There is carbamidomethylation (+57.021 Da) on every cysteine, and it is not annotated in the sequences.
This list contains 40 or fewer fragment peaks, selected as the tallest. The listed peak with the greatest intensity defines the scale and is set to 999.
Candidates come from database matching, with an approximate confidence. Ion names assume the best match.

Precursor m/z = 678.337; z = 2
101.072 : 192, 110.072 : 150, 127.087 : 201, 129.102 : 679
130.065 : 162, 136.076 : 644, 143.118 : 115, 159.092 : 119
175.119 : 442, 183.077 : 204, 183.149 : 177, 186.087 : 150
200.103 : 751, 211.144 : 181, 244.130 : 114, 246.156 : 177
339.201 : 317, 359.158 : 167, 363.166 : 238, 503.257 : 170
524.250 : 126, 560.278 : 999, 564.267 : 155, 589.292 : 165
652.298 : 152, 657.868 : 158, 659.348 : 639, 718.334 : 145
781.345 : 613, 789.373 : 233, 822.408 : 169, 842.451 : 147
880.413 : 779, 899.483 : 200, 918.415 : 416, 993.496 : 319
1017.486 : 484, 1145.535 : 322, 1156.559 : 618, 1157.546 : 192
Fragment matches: imm Q 101.072 | imm Y 136.076 | y1 175.119 | b2-NH3 183.077 | b2 200.103 | b3 363.166 | y4 524.250 | y5 652.298 | y6 781.345 | y7 880.413 | y8 993.496 | y9 1156.559
First choice: AQYLVEQYGER
Probability correct: 90%
Modified residues: none
Matched intensity: 41%
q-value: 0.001
Precursor neutral mass: 1354.659 Da

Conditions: Taxon: Pseudomonas aeruginosa BWHPSA046. Experimental condition: strain: PAO1; material: total cell lysate; extract: streptavidin enrichment of desthiobiotin-clicked proteins. Proteins were subjected to digestion with trypsin. Note that the instrument was Q Exactive Plus. Peaks come from MaxQuant's processed lists, in which most multiply charged fragments are given as 1+.